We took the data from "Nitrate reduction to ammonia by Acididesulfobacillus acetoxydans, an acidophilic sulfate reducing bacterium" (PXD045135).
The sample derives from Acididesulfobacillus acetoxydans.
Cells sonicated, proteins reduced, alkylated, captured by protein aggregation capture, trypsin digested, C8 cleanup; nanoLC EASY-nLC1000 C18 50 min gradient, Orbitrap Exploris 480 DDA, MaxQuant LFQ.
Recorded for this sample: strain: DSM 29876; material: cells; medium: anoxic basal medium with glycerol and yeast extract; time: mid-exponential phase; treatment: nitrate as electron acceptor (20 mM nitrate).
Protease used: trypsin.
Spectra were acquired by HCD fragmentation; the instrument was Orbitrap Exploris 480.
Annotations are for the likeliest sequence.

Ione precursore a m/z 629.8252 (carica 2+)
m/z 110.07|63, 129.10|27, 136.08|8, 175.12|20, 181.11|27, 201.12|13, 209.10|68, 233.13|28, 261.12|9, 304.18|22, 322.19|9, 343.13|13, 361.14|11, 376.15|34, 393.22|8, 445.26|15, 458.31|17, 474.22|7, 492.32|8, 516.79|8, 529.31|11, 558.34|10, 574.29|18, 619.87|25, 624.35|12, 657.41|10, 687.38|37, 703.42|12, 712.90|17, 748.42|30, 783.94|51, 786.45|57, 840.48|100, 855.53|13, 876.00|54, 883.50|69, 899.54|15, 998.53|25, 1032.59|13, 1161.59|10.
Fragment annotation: 175.12 = y1 | 445.26 = y4 | 558.34 = y5 | 657.41 = y6 | 786.45 = y7 | 883.50 = y8 | 998.53 = y9 | 1161.59 = y10 | 261.12 = b2 | 376.15 = b3 | 233.13 = a2 | 136.08 = immonium Y
Proposed peptides:
* PYDPEVLAQAR, near certain, 99%
PTMs: none
Elemental formula: C56H87N15O18
Mass error: +0.4 ppm
Backbone bonds with an ion: 8 of 10
Source protein: Nitrate reductase (DEACI_1356, A0A8S0VWC2)
Location: 301-311